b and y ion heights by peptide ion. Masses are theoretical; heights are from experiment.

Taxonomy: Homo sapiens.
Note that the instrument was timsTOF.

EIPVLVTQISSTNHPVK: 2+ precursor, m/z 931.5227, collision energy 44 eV
<pre>
{243.1339, 72} b2
{340.1867, 71} b3
{343.2340, 62} y3
{439.2551, 41} b4
{552.3392, 76} b5
{651.4076, 54} b6
{695.3835, 56} y6
{752.4553, 62} b7
{782.4155, 86} y7
{869.4476, 100} y8
{880.5139, 67} b8
{982.5316, 31} y9
{993.5979, 38} b9
{1110.5902, 25} y10
{1211.6378, 47} y11
{1310.7063, 45} y12
{1423.7904, 35} y13
</pre>

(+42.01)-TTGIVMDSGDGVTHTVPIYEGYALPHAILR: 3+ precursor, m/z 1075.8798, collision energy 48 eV
<pre>
{288.2030, 27} y2
{302.1347, 23} b3
{353.7216, 38} y6++
{401.2871, 34} y3
{415.2187, 43} b4
{472.3242, 15} y4
{514.2872, 19} b5
{555.8246, 38} y10++
{609.3831, 65} y5
{620.3458, 48} y11++
{645.3276, 14} b6
{701.8775, 38} y12++
{706.4359, 100} y6
{757.8432, 18} b15++
{758.4196, 43} y13++
{806.9459, 20} y14++
{819.5200, 34} y7
{847.3866, 18} b8
{890.5571, 50} y8
{1026.0573, 33} y18++
{1053.6204, 22} y9
{1104.1022, 18} y20++
{1110.6418, 50} y10
{1161.6157, 22} y21++
{1190.1265, 35} y22++
{1233.6425, 38} y23++
{1291.1559, 33} y24++
{1356.6761, 52} y25++
{1402.7478, 19} y12
{1406.2103, 46} y26++
{1515.8318, 18} y13
{1612.8846, 20} y14
</pre>

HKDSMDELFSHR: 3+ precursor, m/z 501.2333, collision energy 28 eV
<pre>
{330.1848, 51} y5++
{399.2099, 59} y3
{422.1687, 38} b7++
{452.2196, 38} y7++
{478.7108, 53} b8++
{546.2783, 100} y4
{552.2449, 43} b9++
{659.3624, 22} y5
{714.2875, 43} b6
{788.4050, 17} y6
{843.3301, 28} b7
{903.4319, 17} y7
{956.4142, 38} b8
{1103.4827, 12} b9
</pre>

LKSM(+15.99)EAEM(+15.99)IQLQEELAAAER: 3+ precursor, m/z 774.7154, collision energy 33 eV
<pre>
{304.1616, 37} y2
{375.1987, 45} y3
{476.7094, 59} b8++
{517.2729, 55} y5
{597.2807, 94} b10++
{630.3569, 38} y6
{759.3995, 61} y7
{805.3760, 47} b7
{888.4421, 66} y8
{903.4366, 35} b15++
{923.9462, 100} y16++
{974.4738, 59} b17++
{1040.9799, 40} y18++
{1065.4955, 35} b9
{1129.5848, 25} y10
</pre>

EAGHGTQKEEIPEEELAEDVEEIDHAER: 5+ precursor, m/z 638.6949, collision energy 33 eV
<pre>
{304.1616, 36} y2
{375.1987, 25} y3
{395.1674, 21} b4
{435.2092, 54} y7++
{452.1888, 48} b5
{499.7305, 36} y8++
{512.2576, 62} y4
{534.2413, 45} b10++
{549.2647, 49} y9++
{553.2365, 25} b6
{590.7833, 57} b11++
{606.7782, 78} y10++
{627.2845, 100} y5
{639.3097, 29} b12++
{671.2995, 37} y11++
{681.2951, 36} b7
{703.8310, 29} b13++
{706.8181, 66} y12++
{740.3686, 19} y6
{763.3601, 27} y13++
{768.3522, 28} b14++
{809.3900, 23} b8
{827.8814, 47} y14++
{832.8735, 24} b15++
{869.4112, 39} y7
{889.4156, 41} b16++
{892.4026, 11} y15++
{924.9341, 53} b17++
{998.4537, 37} y8
{1067.4752, 16} b10
{1097.5222, 15} y9
{1180.5593, 21} b11
{1212.5491, 17} y10
{1341.5917, 35} y11
{1412.6288, 33} y12
</pre>

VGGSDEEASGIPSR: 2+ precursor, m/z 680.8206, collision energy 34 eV
<pre>
{214.1186, 74} b3
{262.1510, 37} y2
{359.2037, 68} y3
{416.1776, 78} b5
{472.2878, 94} y4
{529.3093, 55} y5
{545.2202, 55} b6
{616.3413, 100} y6
{674.2628, 28} b7
{687.3784, 72} y7
{745.2999, 37} b8
{816.4210, 72} y8
{832.3319, 39} b9
{889.3534, 29} b10
{945.4636, 20} y9
{1002.4374, 76} b11
{1060.4906, 27} y10
{1147.5226, 44} y11
{1204.5441, 30} y12
{1261.5656, 34} y13
</pre>

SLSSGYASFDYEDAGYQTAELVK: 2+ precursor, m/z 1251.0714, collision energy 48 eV
<pre>
{359.2653, 66} y3
{488.3079, 73} y4
{559.3450, 89} y5
{595.2722, 32} b6
{666.3093, 56} b7
{900.4098, 32} b9
{1008.5360, 40} y9
{1015.4367, 35} b10
{1079.5731, 58} y10
{1178.5000, 100} b11
{1194.6001, 44} y11
{1307.5426, 47} b12
{1323.6427, 44} y12
{1486.7061, 70} y13
{1601.7329, 36} y14
</pre>

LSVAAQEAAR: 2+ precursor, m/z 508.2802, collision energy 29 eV
<pre>
{201.1234, 7} b2
{246.1561, 2} y2
{300.1918, 7} b3
{317.1932, 2} y3
{371.2289, 8} b4
{446.2358, 9} y4
{570.3246, 5} b6
{574.2944, 47} y5
{645.3315, 62} y6
{699.3672, 4} b7
{716.3686, 100} y7
{770.4043, 3} b8
{815.4370, 46} y8
{902.4690, 37} y9
</pre>

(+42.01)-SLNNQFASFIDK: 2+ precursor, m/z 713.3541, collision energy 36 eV
<pre>
{262.1397, 75} y2
{357.1768, 33} b3
{375.2238, 56} y3
{522.2922, 100} y4
{599.2784, 75} b5
{609.3243, 72} y5
{680.3614, 55} y6
{746.3468, 25} b6
{827.4298, 54} y7
{955.4883, 33} y8
{1051.4844, 36} b9
{1069.5312, 80} y9
{1183.5742, 78} y10
</pre>

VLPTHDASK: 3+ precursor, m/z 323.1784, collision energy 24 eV
<pre>
{234.1448, 33} y2
{305.1819, 76} y3
{332.1767, 63} b6++
{378.1878, 70} y7++
{420.2089, 70} y4
{557.2678, 100} y5
{658.3155, 25} y6
{755.3682, 37} y7
</pre>

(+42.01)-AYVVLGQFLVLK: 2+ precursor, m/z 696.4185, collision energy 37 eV
<pre>
{277.1183, 61} b2
{359.2653, 19} y3
{376.1867, 100} b3
{472.3493, 15} y4
{475.2551, 30} b4
{588.3392, 14} b5
{619.4178, 32} y5
{645.3607, 17} b6
{747.4763, 38} y6
{773.4192, 16} b7
{804.4978, 58} y7
{917.5818, 18} y8
{920.4876, 43} b8
{1016.6503, 55} y9
{1033.5717, 34} b9
{1115.7188, 15} y10
{1132.6401, 26} b10
</pre>

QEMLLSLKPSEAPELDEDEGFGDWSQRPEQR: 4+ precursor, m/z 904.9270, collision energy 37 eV
<pre>
{258.1085, 65} b2
{265.1401, 14} y4++
{389.1489, 31} b3
{450.7359, 43} y7++
{472.2677, 54} b8++
{502.2330, 64} b4
{529.2729, 92} y4
{543.7756, 62} y8++
{601.2891, 33} y9++
{615.3171, 76} b5
{664.3500, 43} b12++
{702.3491, 21} b6
{703.3340, 52} y11++
{712.8763, 57} b13++
{731.8447, 28} y12++
{777.3976, 48} b14++
{796.3660, 28} y13++
{815.4332, 22} b7
{833.9396, 64} b15++
{853.8795, 43} y14++
{891.4531, 16} b16++
{918.4008, 100} y15++
{943.5281, 36} b8
{975.9142, 98} y16++
{1013.4879, 48} b18++
{1032.4563, 28} y17++
{1096.9777, 38} y18++
{1127.6129, 35} b10
{1145.5040, 60} y19++
{1181.0226, 28} y20++
{1245.5438, 26} y21++
{1256.6555, 33} b11
{1266.0784, 71} b23++
{1327.6926, 25} b12
{1337.5862, 22} y23++
{1402.6340, 23} b25++
</pre>